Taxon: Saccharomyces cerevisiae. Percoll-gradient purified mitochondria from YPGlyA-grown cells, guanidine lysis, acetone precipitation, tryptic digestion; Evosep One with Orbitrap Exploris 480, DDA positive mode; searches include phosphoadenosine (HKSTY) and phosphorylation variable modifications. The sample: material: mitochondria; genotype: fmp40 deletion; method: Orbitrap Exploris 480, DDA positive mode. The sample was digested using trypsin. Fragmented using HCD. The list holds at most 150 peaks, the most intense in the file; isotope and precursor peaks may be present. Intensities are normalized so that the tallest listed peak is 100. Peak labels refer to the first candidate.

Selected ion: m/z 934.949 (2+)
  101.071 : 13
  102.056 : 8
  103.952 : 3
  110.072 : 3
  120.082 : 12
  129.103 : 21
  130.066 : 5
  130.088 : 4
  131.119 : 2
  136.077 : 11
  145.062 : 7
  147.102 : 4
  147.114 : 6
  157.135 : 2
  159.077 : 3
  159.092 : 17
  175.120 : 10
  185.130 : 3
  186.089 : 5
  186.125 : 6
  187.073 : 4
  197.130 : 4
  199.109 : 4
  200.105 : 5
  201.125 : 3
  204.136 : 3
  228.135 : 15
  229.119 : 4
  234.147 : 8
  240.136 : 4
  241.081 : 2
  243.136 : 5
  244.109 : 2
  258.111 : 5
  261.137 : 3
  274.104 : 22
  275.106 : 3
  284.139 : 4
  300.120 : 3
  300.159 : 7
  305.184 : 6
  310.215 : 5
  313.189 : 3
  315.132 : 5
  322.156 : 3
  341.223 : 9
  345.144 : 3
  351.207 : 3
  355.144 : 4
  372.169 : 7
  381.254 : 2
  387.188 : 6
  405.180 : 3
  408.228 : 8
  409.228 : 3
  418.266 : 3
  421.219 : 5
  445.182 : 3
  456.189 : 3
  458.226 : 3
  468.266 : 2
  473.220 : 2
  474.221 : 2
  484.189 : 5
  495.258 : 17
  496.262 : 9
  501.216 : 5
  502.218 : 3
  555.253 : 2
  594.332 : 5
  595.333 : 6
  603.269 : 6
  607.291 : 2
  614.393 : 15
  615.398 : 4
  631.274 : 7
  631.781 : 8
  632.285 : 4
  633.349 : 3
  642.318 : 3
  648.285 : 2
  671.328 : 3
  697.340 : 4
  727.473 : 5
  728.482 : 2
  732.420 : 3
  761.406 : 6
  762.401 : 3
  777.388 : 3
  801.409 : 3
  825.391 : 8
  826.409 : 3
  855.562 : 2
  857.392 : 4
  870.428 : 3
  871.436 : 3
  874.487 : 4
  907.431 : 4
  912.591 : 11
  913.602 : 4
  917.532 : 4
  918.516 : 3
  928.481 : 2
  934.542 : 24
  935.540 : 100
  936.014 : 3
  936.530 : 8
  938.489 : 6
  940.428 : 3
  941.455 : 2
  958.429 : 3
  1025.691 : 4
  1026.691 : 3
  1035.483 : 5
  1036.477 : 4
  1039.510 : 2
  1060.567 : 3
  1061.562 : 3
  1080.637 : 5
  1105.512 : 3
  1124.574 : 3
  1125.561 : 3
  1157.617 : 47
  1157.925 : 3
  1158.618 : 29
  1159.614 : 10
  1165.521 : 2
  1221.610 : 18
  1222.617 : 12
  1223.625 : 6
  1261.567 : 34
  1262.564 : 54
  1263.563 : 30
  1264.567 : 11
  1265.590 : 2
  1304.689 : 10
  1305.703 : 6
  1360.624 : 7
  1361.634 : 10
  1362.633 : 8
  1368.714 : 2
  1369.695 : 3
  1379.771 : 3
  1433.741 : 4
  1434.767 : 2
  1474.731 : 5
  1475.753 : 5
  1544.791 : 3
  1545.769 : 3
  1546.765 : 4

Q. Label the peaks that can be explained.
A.
m/z 175.120: y_1 +R
m/z 322.156: y_2 +M[Oxidation]
m/z 421.219: y_3 +V
m/z 697.340: y_5 +FE
m/z 825.391: y_6 +Q
m/z 938.489: y_7 +I
m/z 1124.574: y_8 +W
m/z 1221.610: y_9 +P
m/z 244.109: b_2 +WG
m/z 372.169: b_3 +Q
m/z 501.216: b_4 +E
m/z 648.285: b_5 +F
m/z 874.487: y_7-CH4SO
m/z 1060.567: y_8-CH4SO
m/z 1157.617: y_9-CH4SO
m/z 1304.689: y_10-CH4SO
m/z 355.144: b_3-NH3
m/z 484.189: b_4-NH3
m/z 473.220: a_4
m/z 101.071: Imm-Q
m/z 102.056: Imm-E
m/z 120.082: Imm-F
m/z 159.092: Imm-W
m/z 502.218: b_4 13C
m/z 1061.562: y_8-CH4SO 13C
m/z 1158.618: y_9-CH4SO 13C
m/z 1159.614: y_9-CH4SO 13C2
m/z 1222.617: y_9 13C
m/z 1223.625: y_9 13C2
m/z 1305.703: y_10-CH4SO 13C

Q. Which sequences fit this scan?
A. WGQEFPWIQFEVM[Oxidation]R
Conf.: secure

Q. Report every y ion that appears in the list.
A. y1, y2, y3, y5, y6, y7, y8 and y9.

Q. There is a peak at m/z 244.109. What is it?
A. The signal at m/z 244.109 is annotated b_2: the first 2 residues (WG), charge 1+.